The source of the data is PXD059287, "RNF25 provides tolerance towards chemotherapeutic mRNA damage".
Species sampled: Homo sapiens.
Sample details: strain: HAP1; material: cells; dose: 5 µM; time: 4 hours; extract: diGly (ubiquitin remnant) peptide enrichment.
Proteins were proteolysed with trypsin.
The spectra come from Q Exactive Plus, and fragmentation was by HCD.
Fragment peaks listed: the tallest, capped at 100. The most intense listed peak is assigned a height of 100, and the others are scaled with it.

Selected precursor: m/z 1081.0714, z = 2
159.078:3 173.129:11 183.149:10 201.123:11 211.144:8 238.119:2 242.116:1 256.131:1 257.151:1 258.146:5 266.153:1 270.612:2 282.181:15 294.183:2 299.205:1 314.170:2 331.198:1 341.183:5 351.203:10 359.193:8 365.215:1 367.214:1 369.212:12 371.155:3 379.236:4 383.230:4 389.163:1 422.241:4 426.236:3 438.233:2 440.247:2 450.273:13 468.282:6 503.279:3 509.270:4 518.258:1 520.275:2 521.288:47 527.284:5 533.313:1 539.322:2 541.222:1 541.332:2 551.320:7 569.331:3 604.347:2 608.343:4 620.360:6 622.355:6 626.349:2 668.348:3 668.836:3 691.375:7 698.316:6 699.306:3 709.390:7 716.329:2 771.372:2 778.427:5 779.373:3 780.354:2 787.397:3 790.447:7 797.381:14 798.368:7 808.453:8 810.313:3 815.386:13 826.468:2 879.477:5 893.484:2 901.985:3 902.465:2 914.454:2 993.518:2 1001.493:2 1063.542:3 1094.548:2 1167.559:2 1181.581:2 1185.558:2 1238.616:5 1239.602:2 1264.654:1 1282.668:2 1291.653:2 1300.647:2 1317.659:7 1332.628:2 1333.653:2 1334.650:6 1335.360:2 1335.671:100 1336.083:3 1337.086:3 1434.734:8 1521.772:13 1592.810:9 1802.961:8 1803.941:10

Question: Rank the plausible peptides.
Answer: TVGTPIASVPGSTNTGTVPGSEK(+4)
Match confidence: 99%
Also possible: none

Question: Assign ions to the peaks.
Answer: 1335.671 is y14, 521.288 is y5, 282.181 is internal PIA, 1521.772 is y16, 369.212 is internal GTPI, 201.123 is b2, 173.129 is a2, 183.149 is internal PI-CO, 1592.810 is y17, 359.193 is b4, 1802.961 is y19, 1434.734 is y15, 808.453 is b9-H2O, 211.144 is internal PI, 709.390 is b8-H2O, 1317.659 is y14-H2O, 551.320 is b6-H2O, 622.355 is b7-H2O, 468.282 is internal PIASV, 620.360 is y6, 341.183 is b4-H2O, 258.146 is b3, 778.427 is y8, 879.477 is y9, 1238.616 is y13, 383.230 is internal TPIA, 901.985 is y19^2+, 569.331 is b6, 503.279 is y5-H2O, 371.155 is internal PGSE, 159.078 is internal GT, 438.233 is b5-H2O, 826.468 is b9, 1282.668 is b14, 238.119 is internal GTP-H2O, 541.332 is a6, 993.518 is y10, 367.214 is y3, 1264.654 is b14-H2O, 242.116 is internal PGS, 331.198 is a4, 256.131 is internal GTP

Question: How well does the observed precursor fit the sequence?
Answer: The m/z should be 1081.0679 in theory, so the error is +3.3 ppm.

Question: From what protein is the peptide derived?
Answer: 26S proteasome non-ATPase regulatory subunit 1 (PSMD1, Q99460), residues 270 to 292.

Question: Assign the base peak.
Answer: m/z 1335.671, ion y14, the last 14 residues (PGSTNTGTVPGSEK), charge 1+.

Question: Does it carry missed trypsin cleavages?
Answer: It has none.